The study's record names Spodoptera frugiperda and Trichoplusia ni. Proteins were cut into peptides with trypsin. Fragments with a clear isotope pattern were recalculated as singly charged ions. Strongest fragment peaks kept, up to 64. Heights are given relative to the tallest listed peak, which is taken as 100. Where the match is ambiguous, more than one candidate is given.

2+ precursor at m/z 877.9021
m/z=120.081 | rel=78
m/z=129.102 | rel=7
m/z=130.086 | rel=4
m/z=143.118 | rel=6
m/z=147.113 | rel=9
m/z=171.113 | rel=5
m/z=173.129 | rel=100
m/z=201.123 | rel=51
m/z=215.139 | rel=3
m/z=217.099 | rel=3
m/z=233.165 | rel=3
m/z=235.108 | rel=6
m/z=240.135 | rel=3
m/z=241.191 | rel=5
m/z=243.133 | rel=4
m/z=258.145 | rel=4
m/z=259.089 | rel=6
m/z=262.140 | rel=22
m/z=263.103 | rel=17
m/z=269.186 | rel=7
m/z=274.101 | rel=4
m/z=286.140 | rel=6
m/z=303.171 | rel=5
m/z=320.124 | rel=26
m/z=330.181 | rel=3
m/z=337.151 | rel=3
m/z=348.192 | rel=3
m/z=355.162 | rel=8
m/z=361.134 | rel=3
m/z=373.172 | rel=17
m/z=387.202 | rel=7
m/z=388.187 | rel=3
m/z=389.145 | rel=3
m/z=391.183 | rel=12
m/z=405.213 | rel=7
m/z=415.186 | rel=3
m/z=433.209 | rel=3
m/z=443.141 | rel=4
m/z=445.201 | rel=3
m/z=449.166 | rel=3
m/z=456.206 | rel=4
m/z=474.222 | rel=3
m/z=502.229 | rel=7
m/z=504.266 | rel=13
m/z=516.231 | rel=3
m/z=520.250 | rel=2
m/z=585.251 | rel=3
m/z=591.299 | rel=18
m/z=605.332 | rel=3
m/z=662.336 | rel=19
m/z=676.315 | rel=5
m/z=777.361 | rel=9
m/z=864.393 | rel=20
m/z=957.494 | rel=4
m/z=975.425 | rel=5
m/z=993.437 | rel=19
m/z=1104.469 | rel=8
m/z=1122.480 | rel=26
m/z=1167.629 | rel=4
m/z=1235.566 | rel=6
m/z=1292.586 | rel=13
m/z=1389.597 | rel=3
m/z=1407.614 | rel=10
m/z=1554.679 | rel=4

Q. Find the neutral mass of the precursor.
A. Take the m/z, subtract 1.00728, multiply what remains by 2, and you get 1753.790 Da.

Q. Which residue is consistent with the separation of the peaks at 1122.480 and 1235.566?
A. Between the peaks lies a gap of 113.086, matching leucine or isoleucine (L/I), for which the residue mass is 113.084.

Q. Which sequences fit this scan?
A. SLFDGLEESDASLEDK (confidence 99%)

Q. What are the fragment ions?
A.
| m/z | ion |
|---|---|
| 147.11 | y1 |
| 262.14 | y2 |
| 391.18 | y3 |
| 504.27 | y4 |
| 591.30 | y5 |
| 662.34 | y6 |
| 777.36 | y7 |
| 864.39 | y8 |
| 993.44 | y9 |
| 1122.48 | y10 |
| 1235.57 | y11 |
| 1292.59 | y12 |
| 1407.61 | y13 |
| 1554.68 | y14 |
| 201.12 | b2 |
| 348.19 | b3 |
| 129.10 | y1-H2O |
| 130.09 | y1-NH3 |
| 373.17 | y3-H2O |
| 975.43 | y9-H2O |
| 1104.47 | y10-H2O |
| 1389.60 | y13-H2O |
| 330.18 | b3-H2O |
| 502.23 | b5-H2O |
| 173.13 | a2 |
| 143.12 | internal-GL-CO |
| 171.11 | internal-GL |
| 215.14 | internal-LE-CO |
| 235.11 | internal-FD-CO |
| 243.13 | internal-LE |
| 263.10 | internal-FD |
| 274.10 | internal-SDA |
| 286.14 | internal-DGL |
| 320.12 | internal-FDG |
| 361.13 | internal-SDAS |
| 415.19 | internal-DGLE |
| 433.21 | internal-LFDG |
| 120.08 | F immonium |

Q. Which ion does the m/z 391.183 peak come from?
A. The m/z 391.183 peak is y3, meaning the last 3 residues (EDK), charge 1+.

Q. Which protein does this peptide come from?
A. Nuclear pore complex protein Nup98-Nup96 (LOC118280944, A0A9R0F2A6, Spodoptera frugiperda), residues 616 to 631; the same sequence is also encoded elsewhere (other genes: 2).

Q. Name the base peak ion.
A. That peak, m/z 173.129, is a2: the first 2 residues (SL), charge 1+, minus CO.

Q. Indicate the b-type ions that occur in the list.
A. b2 and b3.